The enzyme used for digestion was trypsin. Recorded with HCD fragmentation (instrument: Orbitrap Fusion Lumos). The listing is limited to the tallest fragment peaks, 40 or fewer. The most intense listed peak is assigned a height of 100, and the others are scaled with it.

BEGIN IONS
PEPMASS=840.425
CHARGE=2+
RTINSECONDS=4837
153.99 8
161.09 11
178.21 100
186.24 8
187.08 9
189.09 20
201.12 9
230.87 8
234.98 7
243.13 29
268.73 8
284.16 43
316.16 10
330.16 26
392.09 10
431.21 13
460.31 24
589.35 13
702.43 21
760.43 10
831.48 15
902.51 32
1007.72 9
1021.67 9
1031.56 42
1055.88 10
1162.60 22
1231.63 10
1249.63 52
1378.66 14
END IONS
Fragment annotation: 161.09 = a2, 189.09 = b2, 201.12 = int(SL), 243.13 = int(LE), 284.16 = b3-H2O, 330.16 = int(SLE), 431.21 = b4, 460.31 = y4, 589.35 = y5, 702.43 = y6, 831.48 = y7, 902.51 = y8, 1031.56 = y9, 1162.60 = y10, 1231.63 = y11-H2O, 1249.63 = y11, 1378.66 = y12
Rank 1: TSLESMEAEIESLLK (prob. 99%)
Intensity explained: 66% | Bonds covered: 10 of 14 | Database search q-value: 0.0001 | Stretches of unproven order: T1-S2, S12-K15